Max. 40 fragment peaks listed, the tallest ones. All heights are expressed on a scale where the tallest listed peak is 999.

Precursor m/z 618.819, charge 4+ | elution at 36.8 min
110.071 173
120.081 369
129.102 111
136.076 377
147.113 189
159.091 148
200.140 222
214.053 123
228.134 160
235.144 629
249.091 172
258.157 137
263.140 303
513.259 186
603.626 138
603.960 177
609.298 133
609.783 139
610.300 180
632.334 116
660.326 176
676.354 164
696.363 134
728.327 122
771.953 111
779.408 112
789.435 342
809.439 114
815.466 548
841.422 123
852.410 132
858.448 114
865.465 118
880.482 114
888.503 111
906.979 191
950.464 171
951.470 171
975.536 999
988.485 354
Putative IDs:
1) MRPQFPGTWLLHC(+57.02)HVTNHIK: highly likely
Modifications: carbamidomethylation on C13
Molecular formula: C112H170N34O26S2
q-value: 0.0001
Measured neutral mass: 2471.247 Da
Order not shown by the fragments: M1-Q4, G7-T8, W9-I19
Assignments: 110.071 = Imm-H, 120.081 = Imm-F, 129.102 = y1-H2O, 147.113 = y1, 159.091 = Imm-W, 513.259 = b4, 632.334 = a5, 660.326 = b5, 779.408 = y12^2+, 858.448 = y14^2+, 906.979 = y15^2+
Likely co-fragmented peptide: YVSVITDEIAK [z=2] - 263.140 = b2, 676.354 = y6, 789.435 = y7, 888.503 = y8, 975.536 = y9

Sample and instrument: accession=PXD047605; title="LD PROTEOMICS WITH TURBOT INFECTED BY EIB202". Sample organism: Scophthalmus maximus. Conditions of this sample: material: liver lipid droplets; time: 48 hours post-injection; treatment: PBS injection (control). For digestion, trypsin was used. Peptides were fragmented with HCD and the spectra were recorded on Q Exactive HF.